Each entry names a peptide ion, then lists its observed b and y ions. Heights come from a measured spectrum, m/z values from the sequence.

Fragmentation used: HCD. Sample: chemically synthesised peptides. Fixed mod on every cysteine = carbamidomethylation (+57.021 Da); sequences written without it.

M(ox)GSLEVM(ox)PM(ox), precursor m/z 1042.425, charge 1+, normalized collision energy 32
166.053 11 y1
205.064 16 b2
263.106 100 y2
292.096 16 b3
410.141 35 y3
534.223 15 b5
633.291 14 b6
780.327 10 b7

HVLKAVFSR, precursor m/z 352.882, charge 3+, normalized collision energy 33
175.119 67 y1
205.113 1 y3++
237.135 62 b2
239.660 2 b4++
254.648 2 y4++
262.151 29 y2
275.179 23 b5++
324.713 2 b6++
350.219 16 b3
354.214 6 y6++
409.219 100 y3
478.314 4 b4
508.288 33 y4
549.351 4 b5
579.325 25 y5
707.420 5 y6

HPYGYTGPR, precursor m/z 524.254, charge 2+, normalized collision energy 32
175.119 4 y1
235.119 77 b2
272.172 1 y2
329.193 5 y3
398.182 2 b3
430.241 6 y4
455.725 68 y8++
593.304 5 y5
650.326 78 y6
776.336 1 b7
813.389 78 y7
873.389 1 b8
910.442 100 y8

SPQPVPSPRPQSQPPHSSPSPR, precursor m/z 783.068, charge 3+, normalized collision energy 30
185.092 5 b2
313.151 8 b3
410.203 2 b4
481.246 8 y9++
509.272 8 b5
693.860 1 b13++
827.924 2 y15++
864.432 3 y8
871.440 3 y16++
919.966 58 y17++
961.485 4 y9
969.501 6 y18++
1018.027 100 y19++
1082.056 8 y20++
1386.712 1 b13

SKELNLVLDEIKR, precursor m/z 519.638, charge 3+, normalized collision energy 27
175.119 8 y1
208.653 2 y3++
216.134 28 b2
273.174 4 y4++
286.656 2 b5++
303.214 5 y2
330.687 9 y5++
343.198 11 b6++
345.177 10 b3
387.229 29 y6++
392.732 5 b7++
416.298 9 y3
436.764 11 y7++
449.274 1 b8++
458.261 4 b4
493.306 6 y8++
545.341 17 y4
550.327 19 y9++
572.304 14 b5
606.869 34 y10++
660.367 58 y5
671.390 100 y11++
685.388 53 b6
735.438 1 y12++
773.452 95 y6
784.456 19 b7
872.520 19 y7
897.540 2 b8
985.604 3 y8
1012.567 2 b9
1099.647 3 y9
1141.610 2 b10

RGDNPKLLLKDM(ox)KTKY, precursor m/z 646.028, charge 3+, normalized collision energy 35
182.081 6 y1
270.630 2 b5++
310.176 21 y2
329.157 32 b3
334.677 15 b6++
391.219 54 b7++
411.224 9 y3
443.200 100 b4
447.761 30 b8++
465.242 4 y7++
504.303 7 b9++
521.784 4 y8++
539.319 5 y4
540.253 7 b5
568.351 14 b10++
578.326 3 y9++
625.864 12 b11++
634.868 3 y10++
668.347 36 b6
686.354 6 y5
699.382 3 b12++
747.442 1 y12++
763.430 11 b13++
781.432 19 b7
801.381 8 y6
813.953 3 b14++
894.516 11 b8
929.476 8 y7
1007.600 9 b9
1042.560 7 y8
1135.695 2 b10
1155.644 5 y9
1250.722 3 b11
1268.728 3 y10

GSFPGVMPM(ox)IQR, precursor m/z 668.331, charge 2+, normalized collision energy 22
389.182 1 b4
522.770 100 y9++
545.272 5 b6
596.304 16 y10++
660.350 15 y5
676.312 5 b7
791.390 13 y6
890.459 2 y7
947.480 5 y8
1044.533 12 y9

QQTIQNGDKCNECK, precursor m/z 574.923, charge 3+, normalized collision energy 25
257.124 3 b2
307.143 10 y2
419.681 3 y6++
505.705 17 y8++
562.727 34 y9++
626.756 100 y10++
683.298 45 y11++
710.260 7 y5
733.822 97 y12++
797.851 7 y13++

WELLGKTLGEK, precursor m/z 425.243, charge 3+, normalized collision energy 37
147.113 66 y1
276.155 15 y2
316.129 28 b2
333.177 100 y3
338.205 11 y6++
366.716 11 y7++
423.258 24 y8++
429.213 3 b3
446.261 68 y4
479.800 2 y9++
547.309 93 y5
675.404 18 y6
732.425 97 y7
845.509 42 y8

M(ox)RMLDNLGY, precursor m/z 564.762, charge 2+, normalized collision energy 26
182.081 61 y1
239.103 91 y2
304.144 2 b2
332.151 1 b5++
352.187 7 y3
389.173 26 b6++
435.184 3 b3
445.715 21 b7++
474.225 14 b8++
548.268 11 b4
663.295 18 b5
777.338 100 b6
890.422 89 b7
947.444 57 b8

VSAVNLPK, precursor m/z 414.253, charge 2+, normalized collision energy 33
147.113 38 y1
187.108 21 b2
244.166 100 y2
258.145 10 b3
357.250 17 y3
471.293 22 y4
570.361 22 y5
641.398 42 y6
728.430 75 y7

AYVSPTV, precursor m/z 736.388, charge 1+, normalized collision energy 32
219.134 23 y2
235.108 40 b2
316.187 100 y3
334.176 19 b3
403.219 34 y4
421.208 11 b4
518.261 2 b5
619.309 2 b6

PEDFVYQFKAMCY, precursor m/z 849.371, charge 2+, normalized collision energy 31
182.081 5 y1
227.103 37 b2
342.130 100 b3
473.152 5 y3
489.198 59 b4
544.189 2 y4
588.266 27 b5
613.298 5 b10++
672.284 23 y5
751.330 8 b6
819.353 20 y6
879.388 5 b7
947.411 8 y7
1026.457 3 b8
1110.475 23 y8
1154.552 2 b9
1209.543 6 y9
1225.589 5 b10
1356.612 7 y10
1471.638 4 y11
1600.681 2 y12

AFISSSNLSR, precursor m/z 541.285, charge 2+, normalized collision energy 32
175.119 3 y1
219.113 38 b2
262.151 3 y2
332.197 3 b3
375.235 2 y3
419.229 2 b4
489.278 2 y4
576.310 9 y5
663.342 27 y6
750.374 100 y7
863.458 43 y8